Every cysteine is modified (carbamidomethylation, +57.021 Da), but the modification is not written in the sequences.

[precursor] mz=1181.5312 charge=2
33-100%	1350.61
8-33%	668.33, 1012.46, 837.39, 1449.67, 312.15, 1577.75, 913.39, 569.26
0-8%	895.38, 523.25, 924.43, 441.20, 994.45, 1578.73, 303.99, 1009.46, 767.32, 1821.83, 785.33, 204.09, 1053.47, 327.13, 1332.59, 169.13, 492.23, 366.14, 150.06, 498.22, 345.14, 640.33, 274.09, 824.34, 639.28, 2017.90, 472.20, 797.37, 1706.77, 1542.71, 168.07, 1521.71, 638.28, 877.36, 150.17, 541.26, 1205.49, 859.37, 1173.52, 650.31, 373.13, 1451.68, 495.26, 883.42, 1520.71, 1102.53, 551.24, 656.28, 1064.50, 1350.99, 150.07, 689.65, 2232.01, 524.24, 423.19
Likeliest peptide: ESQPVDEGAVPAEESPTFSEEK, probability 0.99
Molecular formula: C100H152N24O42 | Mass error: -0.7 ppm | Bond coverage: 11 of 21 | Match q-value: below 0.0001 | Neutral mass: 2361.048 Da | Order taken from the database: E1-Q3, P4-V5, P11-E13, P16-F18, S19-K22
Annotation: 312.15 is internal PVD; 327.13 is b3-H2O; 345.14 is b3; 373.13 is internal DEGA; 441.20 is internal PVDE; 492.23 is y4; 498.22 is internal PVDEG; 523.25 is b5-H2O; 524.24 is b5-NH3; 541.26 is b5; 569.26 is internal PVDEGA; 638.28 is b6-H2O; 656.28 is b6; 767.32 is b7-H2O; 785.33 is b7; 824.34 is b8-H2O; 837.39 is y7; 895.38 is b9-H2O; 913.39 is b9; 924.43 is y8; 994.45 is b10-H2O; 1009.46 is y19^2; 1012.46 is b10; 1053.47 is y9; 1064.50 is y20-H2O^2; 1332.59 is y12-H2O; 1350.61 is y12; 1449.67 is y13; 1520.71 is y14; 1521.71 is y14 M+1; 1706.77 is y16; 2017.90 is y19

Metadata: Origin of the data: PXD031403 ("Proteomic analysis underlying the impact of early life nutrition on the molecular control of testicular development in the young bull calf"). Taxon: Bos taurus. Digested with trypsin. Acquisition: HCD on Q Exactive.